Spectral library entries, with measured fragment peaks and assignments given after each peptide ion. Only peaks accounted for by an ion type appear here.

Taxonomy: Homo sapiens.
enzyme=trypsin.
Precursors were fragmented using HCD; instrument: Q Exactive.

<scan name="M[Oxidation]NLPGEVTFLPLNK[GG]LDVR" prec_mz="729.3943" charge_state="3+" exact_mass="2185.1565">
<masses>120.08 155.08 175.12 183.11 183.15 198.09 201.12 211.14 221.13 245.06 249.12 262.09 274.19 284.12 311.17 357.16 358.14 375.17 383.19 484.24 502.30 534.81 631.31 658.29 795.44 840.40 858.48 971.57 1068.62 1181.71 1328.78 1429.83</masses>
<heights>100 12 24 7 14 16 6 8 5 16 5 89 87 41 30 7 7 69 29 8 6 22 8 8 9 10 14 9 94 15 7 10</heights>
<assignment>"imm(F)" "PG internal" "y1" "VT-18 internal" "LP-28 internal" "b2-64" "VT internal" "LP internal" "TF-28 internal" "b2-17" "TF internal" "b2" "y2" "PGE internal" "b3-64" "b3-18" "b3-17" "b3" "PGEV internal" "PGEVT internal" "y4" "y8^2+" "PGEVTF internal" "b6" "PLNK[GG]LD internal" "b8-18" "y6" "y7" "y8" "y9" "y10" "y11"</assignment>
</scan>
Posterior probability: 99%